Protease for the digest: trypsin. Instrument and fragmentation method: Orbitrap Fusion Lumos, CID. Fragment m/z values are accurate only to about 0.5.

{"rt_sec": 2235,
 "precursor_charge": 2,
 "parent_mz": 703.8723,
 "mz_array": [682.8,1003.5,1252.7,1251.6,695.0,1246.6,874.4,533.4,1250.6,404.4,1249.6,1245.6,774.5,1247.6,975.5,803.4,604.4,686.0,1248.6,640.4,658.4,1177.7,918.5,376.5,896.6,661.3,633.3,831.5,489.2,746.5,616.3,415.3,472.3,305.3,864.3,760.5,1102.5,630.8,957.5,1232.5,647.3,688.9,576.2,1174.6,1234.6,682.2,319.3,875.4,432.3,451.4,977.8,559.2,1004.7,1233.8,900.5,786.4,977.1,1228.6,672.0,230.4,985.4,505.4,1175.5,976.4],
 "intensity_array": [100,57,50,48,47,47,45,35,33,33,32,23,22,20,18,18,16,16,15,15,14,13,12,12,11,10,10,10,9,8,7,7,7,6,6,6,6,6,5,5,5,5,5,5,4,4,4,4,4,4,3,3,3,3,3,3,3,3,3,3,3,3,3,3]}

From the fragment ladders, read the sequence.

For precursor m/z 703.8723 and charge 2+: neutral mass 1405.730 Da.

Series: y; read from: C-terminus; start: water plus a proton (19.018):
y ion 432.3: +413.3 = an unassigned stretch
y ion 489.2: +56.9 = G
y ion 576.2: +87.0 = S
y ion 633.3: +57.1 = G
y ion 803.4: +170.1 = possibly A + V, or G + L/I (order not shown)
y ion 874.4: +71.0 = A
y ion 1003.5: +129.1 = E
Subtract the last y ion from the whole peptide (MH+): 403.2 = V with the terminal +304.21

b ladder as read from the N-terminus, with a proton (1.007) as the base:
b1 404.4: +403.4 = V with the terminal +304.21
b2 533.4: +129.0 = E
b3 604.4: +71.0 = A
b4 661.3: +56.9 = G
b5 774.5: +113.2 = L/I
b6 831.5: +57.0 = G
b7 918.5: +87.0 = S
b8 975.5: +57.0 = G
b10 1232.5: +257.0 = possibly A + W, or C(+57.02) + P, or E + Q, or R + T (order not shown)
From the last b ion up to MH+ less water: 156.2 = R

Reading, N- to C-terminus: [TMTpro]-VEAGLGSG[257.0]R (unresolved stretches are given as masses). Leu and Ile weigh the same, so both are written L.

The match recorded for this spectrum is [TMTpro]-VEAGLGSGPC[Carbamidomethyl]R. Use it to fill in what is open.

257.0 Da is PC[Carbamidomethyl], whose residues add up to 257.083.
Its calculated mass is 1405.731 Da, and the precursor gives 1405.730.

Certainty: firm
Annotation: 1003.5 -> y_10+; 695.0 -> precursor-H2O++; 874.4 -> y_9+; 533.4 -> b_2+; 404.4 -> b_1+; 774.5 -> b_5+; 975.5 -> b_8+; 803.4 -> y_8+; 604.4 -> b_3+; 918.5 -> b_7+; 376.5 -> a_1+; 661.3 -> b_4+; 633.3 -> y_6+; 831.5 -> b_6+; 489.2 -> y_4+; 616.3 -> y_6-NH3+; 472.3 -> y_4-NH3+; 957.5 -> b_8-H2O+; 1232.5 -> b_10+; 576.2 -> y_5+; 875.4 -> y_9+ iso1; 432.3 -> y_3+; 559.2 -> y_5-NH3+; 900.5 -> b_7-H2O+; 786.4 -> y_8-NH3+; 985.4 -> y_10-H2O+; 505.4 -> a_2+; 976.4 -> b_8+ iso1